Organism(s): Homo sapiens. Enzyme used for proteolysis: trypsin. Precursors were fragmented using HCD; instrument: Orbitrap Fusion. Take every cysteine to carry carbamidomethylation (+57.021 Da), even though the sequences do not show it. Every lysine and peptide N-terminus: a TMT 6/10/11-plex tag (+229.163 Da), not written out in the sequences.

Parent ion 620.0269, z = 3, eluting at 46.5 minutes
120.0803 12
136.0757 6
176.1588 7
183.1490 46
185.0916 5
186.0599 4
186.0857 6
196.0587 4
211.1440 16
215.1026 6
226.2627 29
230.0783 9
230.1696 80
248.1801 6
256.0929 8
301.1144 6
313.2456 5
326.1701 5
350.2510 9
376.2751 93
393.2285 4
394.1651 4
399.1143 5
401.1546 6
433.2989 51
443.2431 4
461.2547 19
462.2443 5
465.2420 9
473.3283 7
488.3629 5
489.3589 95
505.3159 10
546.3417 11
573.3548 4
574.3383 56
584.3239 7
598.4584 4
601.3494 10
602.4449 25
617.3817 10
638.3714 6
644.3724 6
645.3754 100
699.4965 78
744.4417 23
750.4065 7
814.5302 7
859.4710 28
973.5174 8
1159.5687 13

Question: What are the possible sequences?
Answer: SGSLAVDNADPILK
Probability: 99%

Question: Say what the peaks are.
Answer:
b5+ 645.38
y2+ 489.36
y1+ 376.28
whole tag 230.17
y4+ 699.50
b4+ 574.34
internal PI-CO 183.15
b7+ 859.47
y3+ 602.44
b6+ 744.44
b3+ 461.25
internal PI 211.14
b10+ 1159.57
a4+ 546.34
a5+ 617.38
y4++ 350.25
internal DN 230.08
b8+ 973.52
internal NA 186.09
internal VD 215.10
internal DNA 301.11
internal DPI 326.17
b3-H2O+ 443.24

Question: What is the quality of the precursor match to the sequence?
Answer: Taking 620.0277 as the calculated m/z, the error equals -1.3 ppm.

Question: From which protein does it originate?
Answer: Glycogen debranching enzyme (AGL, P35573), residues 876 to 889.